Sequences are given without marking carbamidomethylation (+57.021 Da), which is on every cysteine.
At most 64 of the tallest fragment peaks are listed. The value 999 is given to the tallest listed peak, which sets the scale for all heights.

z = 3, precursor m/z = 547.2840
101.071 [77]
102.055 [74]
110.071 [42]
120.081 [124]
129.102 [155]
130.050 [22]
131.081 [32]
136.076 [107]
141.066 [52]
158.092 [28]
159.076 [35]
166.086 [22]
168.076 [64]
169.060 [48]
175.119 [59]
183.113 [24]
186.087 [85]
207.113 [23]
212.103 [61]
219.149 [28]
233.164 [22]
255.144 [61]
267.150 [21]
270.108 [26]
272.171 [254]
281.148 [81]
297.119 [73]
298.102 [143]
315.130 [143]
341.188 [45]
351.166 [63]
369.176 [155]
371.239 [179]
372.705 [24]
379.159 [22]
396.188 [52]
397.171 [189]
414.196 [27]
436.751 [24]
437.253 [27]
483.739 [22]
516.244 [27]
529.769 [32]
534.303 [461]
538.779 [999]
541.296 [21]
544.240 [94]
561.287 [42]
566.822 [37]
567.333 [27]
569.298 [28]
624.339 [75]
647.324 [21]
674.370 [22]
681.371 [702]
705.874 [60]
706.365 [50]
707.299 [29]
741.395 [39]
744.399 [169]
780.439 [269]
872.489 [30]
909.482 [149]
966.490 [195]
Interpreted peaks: 744.40: y7, 120.08: immonium F, 136.08: immonium Y, 101.07: immonium Q, 624.34: y11(2+), 212.10: b3-H2O, 705.87: y12(2+), 175.12: y1, 141.07: b2-H2O, 561.29: b10(2+), 741.40: y13(2+), 566.82: y10(2+), 159.08: b2, 131.08: a2, 872.49: y8, 158.09: y1-NH3, 437.25: y8(2+)+i, 372.71: y7(2+), 436.75: y8(2+)
Top hit: GTAYDFLKPQTVGSR (0.99)
PTMs: none
Molecular formula: C73H114N20O23
Calculated mass: 1638.8366 Da
Precursor error: -3.9 ppm
Bond coverage: 8 of 14
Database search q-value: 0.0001
Residues the ladder does not order: G1-T2, F6-L7, P9-Q10, T11-S14
Probably co-isolated: QGEVFYVPR (2+, m/z 547.79): 186.09: b2, 272.17: y2, 315.13: b3, 371.24: y3, 414.20: b4, 534.30: y4, 681.37: y5, 780.44: y6, 909.48: y7

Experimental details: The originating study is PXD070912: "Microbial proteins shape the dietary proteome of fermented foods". Conditions of this sample: material: tempeh; extract: SDS lysate, S-Trap tryptic peptides. Digestion of the proteins employed trypsin. The mass spectrometer used was Orbitrap Exploris 480, with HCD as the fragmentation method.